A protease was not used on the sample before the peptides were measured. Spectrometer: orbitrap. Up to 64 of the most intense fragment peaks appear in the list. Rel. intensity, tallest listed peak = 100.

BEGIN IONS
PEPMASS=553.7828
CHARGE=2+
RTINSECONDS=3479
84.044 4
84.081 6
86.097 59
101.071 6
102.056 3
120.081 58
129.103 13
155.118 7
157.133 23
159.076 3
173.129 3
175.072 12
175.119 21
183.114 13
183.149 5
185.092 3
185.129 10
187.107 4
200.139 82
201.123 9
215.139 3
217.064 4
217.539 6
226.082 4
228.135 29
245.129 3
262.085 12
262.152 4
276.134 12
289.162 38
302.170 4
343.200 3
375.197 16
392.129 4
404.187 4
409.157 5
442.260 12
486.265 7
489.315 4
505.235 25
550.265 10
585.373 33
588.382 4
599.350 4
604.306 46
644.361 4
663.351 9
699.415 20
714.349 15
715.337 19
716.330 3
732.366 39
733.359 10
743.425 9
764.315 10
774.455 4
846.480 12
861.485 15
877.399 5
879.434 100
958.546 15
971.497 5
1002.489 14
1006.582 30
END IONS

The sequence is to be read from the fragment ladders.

The precursor appears at m/z 553.7828 with charge 2+; its neutral mass is 1105.551 Da.

y ladder from the C-terminus, baseline water + proton = 19.018:
y1 175.119: +156.101 = R
y2 289.162: +114.043 = N
y3 404.187: +115.025 = D
y4 505.235: +101.048 = T
y5 604.306: +99.071 = V
y6 732.366: +128.060 = Q
y7 879.434: +147.068 = F
Intact peptide (MH+) less the final y ion: 227.12 = a gap that may be A + R, or L/I + N, or Q + V (this step gives no order)

These steps get as far as [gap 227.12]FQVTDNR, leaving the gaps open.

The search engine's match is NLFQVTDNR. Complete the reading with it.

The gap of 227.12 is NL, calculated 227.127.
Calculated mass 1105.552 Da; observed 1105.551 Da.

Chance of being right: 0.99
Interpreted peaks:
879.43 y7
200.14 a2
86.10 L/I immonium
120.08 F immonium
604.31 y5
732.37 y6
289.16 y2
228.14 b2
505.24 y4
175.12 y1
715.34 y6-NH3
714.35 y6-H2O
183.11 internal VT-H2O
276.13 internal FQ
201.12 internal VT
101.07 Q immonium
404.19 y3
84.04 Q-NH3 immonium
173.13 internal VT-CO
Probably co-isolated: M(ox)NFNPIISR, 2+, precursor 554.28. Ions: b2 262.09, y2 262.15, b3 409.16, y5 585.37, y6 699.42, y7 846.48